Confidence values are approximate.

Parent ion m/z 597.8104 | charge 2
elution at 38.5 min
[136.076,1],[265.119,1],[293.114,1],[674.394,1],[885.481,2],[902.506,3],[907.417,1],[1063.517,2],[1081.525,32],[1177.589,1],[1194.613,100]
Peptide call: YEVERTERI (90%)
Mods: none
Elemental formula: C51H83N15O18
Theoretical neutral mass: 1193.6041 Da
Explained intensity: 77%
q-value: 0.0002
Protein match: Copine-3 (CPNE3, O75131)
Species: Homo sapiens
Assigned peaks: Imm-Y (136.076); a2 (265.119); b2 (293.114); y5 (674.394); y7-NH3 (885.481); y7 (902.506); b7 (907.417); b8 (1063.517); prec (1194.613)

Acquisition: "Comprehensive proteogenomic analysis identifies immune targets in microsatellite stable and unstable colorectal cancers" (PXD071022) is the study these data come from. Sample organism: Homo sapiens. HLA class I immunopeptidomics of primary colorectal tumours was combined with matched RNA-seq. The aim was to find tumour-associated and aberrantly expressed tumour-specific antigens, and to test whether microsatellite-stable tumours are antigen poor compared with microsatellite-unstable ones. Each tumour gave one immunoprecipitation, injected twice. Sample conditions: material: primary tumor tissue (large intestine); clinical group: mucinous adenocarcinoma; extract: HLA class I peptides (W6/32 immunoprecipitation). The spectra come from peptides that were not subjected to protease digestion. Which instrument? Orbitrap Ascend.